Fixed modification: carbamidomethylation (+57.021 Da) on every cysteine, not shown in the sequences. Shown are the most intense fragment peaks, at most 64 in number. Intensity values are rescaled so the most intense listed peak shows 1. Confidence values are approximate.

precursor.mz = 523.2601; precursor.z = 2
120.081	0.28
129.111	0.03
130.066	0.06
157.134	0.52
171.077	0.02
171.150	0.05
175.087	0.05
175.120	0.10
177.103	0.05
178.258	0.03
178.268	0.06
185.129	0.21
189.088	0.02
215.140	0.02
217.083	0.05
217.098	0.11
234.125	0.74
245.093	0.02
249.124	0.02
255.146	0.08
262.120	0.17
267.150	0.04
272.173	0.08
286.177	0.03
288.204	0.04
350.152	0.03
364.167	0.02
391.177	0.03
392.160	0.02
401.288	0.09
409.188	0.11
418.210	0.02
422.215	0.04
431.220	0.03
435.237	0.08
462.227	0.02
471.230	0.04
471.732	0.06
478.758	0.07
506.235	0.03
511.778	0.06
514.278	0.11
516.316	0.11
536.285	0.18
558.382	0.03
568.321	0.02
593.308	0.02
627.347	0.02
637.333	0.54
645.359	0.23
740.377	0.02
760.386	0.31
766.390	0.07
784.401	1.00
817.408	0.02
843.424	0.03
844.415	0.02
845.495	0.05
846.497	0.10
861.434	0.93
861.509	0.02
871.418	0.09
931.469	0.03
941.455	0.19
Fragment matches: y1 175.120; y2 272.173; y3 435.237; y4 536.285; y5 637.333; y6 784.401; y7 931.469; b2 262.120; b3 409.188; y2-NH3 255.146; y3-NH3 418.210; y6-H2O 766.390; b2-NH3 245.093; b3-H2O 391.177; b3-NH3 392.160; a2 234.125; int FT 249.124; imm. F 120.081
Best hit: NFFTTYPR (confident)
Elemental formula: C50H68N12O13 | Matched intensity: 46% | Precursor neutral mass: 1044.506 Da | Order not shown by the fragments: none
Looks chimeric with: ALTDEDLLR [z=2] - b2 185.129; b3 286.177; y2 288.204; y3 401.288; y4 516.316; y5 645.359; y6 760.386; y7 861.434

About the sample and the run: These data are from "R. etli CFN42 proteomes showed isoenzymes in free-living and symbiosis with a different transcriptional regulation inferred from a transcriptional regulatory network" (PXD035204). Origin (species): Rhizobium etli CFN 42. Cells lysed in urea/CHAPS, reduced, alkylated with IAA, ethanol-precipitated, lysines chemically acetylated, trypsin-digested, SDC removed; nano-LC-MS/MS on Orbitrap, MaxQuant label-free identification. The enzyme used for digestion was trypsin. Acquisition: HCD on LTQ.